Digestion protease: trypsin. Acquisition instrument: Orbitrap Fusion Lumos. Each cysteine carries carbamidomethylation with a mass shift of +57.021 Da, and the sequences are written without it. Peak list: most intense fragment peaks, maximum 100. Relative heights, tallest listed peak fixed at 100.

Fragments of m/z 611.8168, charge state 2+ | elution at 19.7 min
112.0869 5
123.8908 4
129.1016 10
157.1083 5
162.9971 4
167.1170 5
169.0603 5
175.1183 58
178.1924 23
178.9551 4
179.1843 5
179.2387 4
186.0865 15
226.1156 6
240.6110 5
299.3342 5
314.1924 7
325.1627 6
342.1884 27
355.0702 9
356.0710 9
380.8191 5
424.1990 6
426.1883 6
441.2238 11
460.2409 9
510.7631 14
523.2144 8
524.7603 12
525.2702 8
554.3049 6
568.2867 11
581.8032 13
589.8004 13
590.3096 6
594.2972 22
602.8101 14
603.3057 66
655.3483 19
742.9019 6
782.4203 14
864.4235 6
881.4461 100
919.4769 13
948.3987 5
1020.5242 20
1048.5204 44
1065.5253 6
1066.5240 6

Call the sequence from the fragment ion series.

The uncharged mass of the precursor at m/z 611.8168 (2+) is 1221.619 Da.

From a start of water plus a proton (19.018), the y ions read from the C-terminal end:
y1 175.1183: +156.1005 = R
y3 441.2238: +266.1055 = a gap consistent with E + H
y4 554.3049: +113.0811 = L/I
y5 655.3483: +101.0434 = T
y7 881.4461: +226.0978 = a gap consistent with E + P
Step from the final y ion to the whole peptide (MH+): 341.18 = an open gap

b-ion ladder, read starting at the N-terminus, from a single proton (1.007):
b2 186.0865: +185.0792 = a gap consistent with A + N, or G + Q
b3 342.1884: +156.1019 = R
b5 568.2867: +226.0983 = a gap consistent with E + P
b7 782.4203: +214.1336 = a gap consistent with L/I + T
b8 919.4769: +137.0566 = H
b9 1048.5204: +129.0435 = E
(MH+ - H2O) less the final b ion: 156.10 = R

These steps get as far as [185.0792]R[226.0983]TLHER, leaving the gaps open. Read L as L or I.

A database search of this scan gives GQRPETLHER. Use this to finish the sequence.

- GQ: calculated 185.080, observed 185.0792
- PE: calculated 226.095, observed 226.0983
The whole peptide comes to 1221.621 Da, against 1221.619 measured.

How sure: 0.99
Explained peaks:
112.0869  imm(R-NH3)
157.1083  y(1)-H2O
169.0603  b(2)-NH3
175.1183  y(1)
186.0865  b(2)
314.1924  a(3)
325.1627  b(3)-NH3
342.1884  b(3)
424.1990  y(3)-NH3
441.2238  y(3)
460.2409  b(8)++
510.7631  y(8)-NH3++
524.7603  b(9)++
554.3049  y(4)
568.2867  b(5)
602.8101  parent-H2O++
603.3057  parent-NH3++
655.3483  y(5)
782.4203  b(7)
864.4235  y(7)-NH3
881.4461  y(7)
919.4769  b(8)
1020.5242  y(8)-NH3
1048.5204  b(9)